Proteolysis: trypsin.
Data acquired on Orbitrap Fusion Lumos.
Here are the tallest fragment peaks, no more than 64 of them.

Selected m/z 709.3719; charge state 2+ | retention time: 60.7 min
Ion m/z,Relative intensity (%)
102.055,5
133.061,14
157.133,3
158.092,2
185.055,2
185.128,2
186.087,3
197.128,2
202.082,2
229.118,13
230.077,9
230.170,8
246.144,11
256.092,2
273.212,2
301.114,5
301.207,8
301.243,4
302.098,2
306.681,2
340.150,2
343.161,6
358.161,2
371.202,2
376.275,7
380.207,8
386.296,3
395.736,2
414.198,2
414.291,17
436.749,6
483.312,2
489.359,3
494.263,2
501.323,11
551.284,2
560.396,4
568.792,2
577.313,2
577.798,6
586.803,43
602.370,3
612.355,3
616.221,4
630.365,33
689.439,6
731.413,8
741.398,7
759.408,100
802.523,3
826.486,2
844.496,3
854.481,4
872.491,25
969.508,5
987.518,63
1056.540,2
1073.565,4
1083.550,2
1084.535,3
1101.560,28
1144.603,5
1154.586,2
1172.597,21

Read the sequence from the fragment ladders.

A precursor at m/z 709.3719 with charge 2+ means a neutral mass of 1416.729 Da.

We read the b series from the N-terminus, starting from a proton (1.007):
b1 301.207: +300.200 = A with the terminal +229.16
b2 414.291: +113.084 = L/I
b3 501.323: +87.032 = S
b4 630.365: +129.042 = E
b5 759.408: +129.043 = E
b6 872.491: +113.083 = L/I
b7 987.518: +115.027 = D
b8 1101.560: +114.042 = N
b9 1172.597: +71.037 = A
Going from the last b ion to the whole peptide (MH+ minus water): 227.13 = possibly A + R, or L/I + N, or Q + V

Reading, N- to C-terminus: [TMT6plex]-ALSEELDNA<gap 227.13> (unresolved stretches are given as masses). Leu and Ile weigh the same, so both are written L.

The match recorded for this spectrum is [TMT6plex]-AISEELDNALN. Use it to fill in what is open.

Gap 227.13 -> LN (227.127)
Whole peptide: calculated 1416.730 Da, measured 1416.729.

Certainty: near certain
Assigned peaks:
b5: 759.408
b7: 987.518
b4: 630.365
b8: 1101.560
b6: 872.491
b9: 1172.597
b2: 414.291
y1: 133.061
y2-17: 229.118
y2: 246.144
b3: 501.323
internal DN: 230.077
a5: 731.413
b1: 301.207
whole tag: 230.170
b5-18: 741.398
internal LDN: 343.161
internal DNA: 301.114
a9: 1144.603
b7-18: 969.508
immonium E: 102.055
b6-18: 854.481
a8: 1073.565
internal NA: 186.087
a6: 844.496
b4-18: 612.355
a2: 386.296
b8-17: 1084.535
a4: 602.370
internal AL-28: 157.133
internal ELD-18: 340.150
internal NA-28: 158.092
internal AL: 185.128
y4-17: 414.198
internal ELD: 358.161
b9-18: 1154.586
internal DN-28: 202.082
b3-18: 483.312
b8-18: 1083.550
a1: 273.212